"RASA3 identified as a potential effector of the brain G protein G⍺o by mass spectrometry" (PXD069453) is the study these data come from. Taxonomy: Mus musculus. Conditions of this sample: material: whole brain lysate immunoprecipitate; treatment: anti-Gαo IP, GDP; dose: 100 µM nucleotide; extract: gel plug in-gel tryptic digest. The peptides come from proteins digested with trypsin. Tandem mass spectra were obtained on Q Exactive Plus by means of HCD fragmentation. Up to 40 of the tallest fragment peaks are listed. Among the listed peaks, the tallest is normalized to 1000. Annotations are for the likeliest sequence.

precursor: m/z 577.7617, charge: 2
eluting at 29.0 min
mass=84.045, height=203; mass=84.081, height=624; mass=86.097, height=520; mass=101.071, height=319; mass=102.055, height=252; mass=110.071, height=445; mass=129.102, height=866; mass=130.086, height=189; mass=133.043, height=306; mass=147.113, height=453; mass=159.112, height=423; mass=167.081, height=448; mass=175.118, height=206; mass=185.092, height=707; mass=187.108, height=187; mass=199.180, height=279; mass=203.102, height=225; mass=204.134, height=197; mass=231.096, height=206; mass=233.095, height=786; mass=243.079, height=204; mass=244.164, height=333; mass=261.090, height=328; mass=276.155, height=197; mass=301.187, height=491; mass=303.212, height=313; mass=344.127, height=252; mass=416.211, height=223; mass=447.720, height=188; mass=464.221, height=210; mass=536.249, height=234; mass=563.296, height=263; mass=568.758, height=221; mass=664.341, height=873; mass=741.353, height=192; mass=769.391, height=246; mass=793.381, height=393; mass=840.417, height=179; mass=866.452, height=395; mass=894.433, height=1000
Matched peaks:
y1 +K 147.113
y2 +R 303.212
y4 +ME 563.296
y5 +T 664.341
y6 +E 793.381
y7 +T 894.433
y7++ 447.720
b2 +EM 261.090
y1-H2O 129.102
y1-NH3 130.086
b2-H2O 243.079
b3-H2O 344.127
a1 102.055
a2 233.095
parent-H2O++ 568.758
immonium E-H2O 84.045
immonium K-NH3 84.081
Leading candidate: EMTETMERK
Confidence: 0.99
Modified residues: none | Chemical formula: C45H79N13O18S2 | Precursor mass error: -1.6 ppm | Share of listed intensity explained: 51% | Bonds covered: 6 of 8 | Measured neutral mass: 1153.509 Da